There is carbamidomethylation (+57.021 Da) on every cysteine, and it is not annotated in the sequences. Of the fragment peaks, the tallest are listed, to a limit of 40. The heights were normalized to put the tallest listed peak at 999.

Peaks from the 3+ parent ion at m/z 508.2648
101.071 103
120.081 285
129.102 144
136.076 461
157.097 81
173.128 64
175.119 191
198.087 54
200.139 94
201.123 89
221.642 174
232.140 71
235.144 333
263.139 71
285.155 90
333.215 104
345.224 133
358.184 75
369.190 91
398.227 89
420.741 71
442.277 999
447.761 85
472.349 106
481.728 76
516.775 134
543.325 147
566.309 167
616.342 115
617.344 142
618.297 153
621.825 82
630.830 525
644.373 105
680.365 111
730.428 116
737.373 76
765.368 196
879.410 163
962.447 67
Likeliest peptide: SGGRPYFNTTPLGR
Confidence: very strong
Molecular formula: C67H103N21O20
Calculated monoisotopic mass: 1521.7688 Da
Mass error: +2.5 ppm
Protein's organism: Streptomyces albidoflavus
Annotation: y4 (442.28); imm Y (136.08); imm F (120.08); b7 (765.37); y1 (175.12); y4^2 (221.64); b8 (879.41); b6 (618.30); y5 (543.33); y3 (345.22); y6 (644.37); a7 (737.37); b9-H2O^2 (481.73); b4 (358.18); y2 (232.14); b9-H2O (962.45)

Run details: enzyme=trypsin. Instrument: Orbitrap Exploris 480; fragmentation: HCD.